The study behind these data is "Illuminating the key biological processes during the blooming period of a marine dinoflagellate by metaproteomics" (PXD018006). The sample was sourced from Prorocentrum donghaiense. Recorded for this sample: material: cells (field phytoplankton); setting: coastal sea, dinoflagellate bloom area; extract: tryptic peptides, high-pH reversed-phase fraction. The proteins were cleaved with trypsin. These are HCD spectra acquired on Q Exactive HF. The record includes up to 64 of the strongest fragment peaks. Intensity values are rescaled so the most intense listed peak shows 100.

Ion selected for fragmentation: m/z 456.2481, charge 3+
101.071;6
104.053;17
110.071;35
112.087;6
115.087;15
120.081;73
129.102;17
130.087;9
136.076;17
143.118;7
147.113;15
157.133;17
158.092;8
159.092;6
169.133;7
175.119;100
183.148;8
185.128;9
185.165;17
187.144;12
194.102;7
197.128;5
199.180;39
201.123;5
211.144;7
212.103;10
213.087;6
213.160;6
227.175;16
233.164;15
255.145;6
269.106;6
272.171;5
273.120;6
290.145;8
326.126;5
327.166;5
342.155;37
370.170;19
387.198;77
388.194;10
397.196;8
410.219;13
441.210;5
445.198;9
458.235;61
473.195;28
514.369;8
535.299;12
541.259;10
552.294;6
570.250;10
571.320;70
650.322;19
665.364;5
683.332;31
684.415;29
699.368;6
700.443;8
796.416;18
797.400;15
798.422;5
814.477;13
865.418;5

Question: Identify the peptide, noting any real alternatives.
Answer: FGHMPLILAPDR
Assignment confidence: almost certain, 99%

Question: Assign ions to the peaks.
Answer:
* 175.12 = y1
* 290.15 = y2
* 387.20 = y3
* 194.10 = y3++
* 458.24 = y4
* 571.32 = y5
* 342.16 = b3
* 473.20 = b4
* 570.25 = b5
* 683.33 = b6
* 796.42 = b7
* 158.09 = y1-NH3
* 273.12 = y2-NH3
* 370.17 = y3-NH3
* 441.21 = y4-NH3
* 445.20 = a4
* 157.13 = int. LA-CO
* 183.15 = int. PL-CO
* 185.13 = int. LA
* 199.18 = int. LI-CO
* 211.14 = int. PL
* 213.09 = int. PD
* 227.18 = int. LI
* 269.11 = int. HM
* 326.13 = int. GHM
* 104.05 = M immonium
* 110.07 = H immonium
* 112.09 = R-NH3 immonium
* 120.08 = F immonium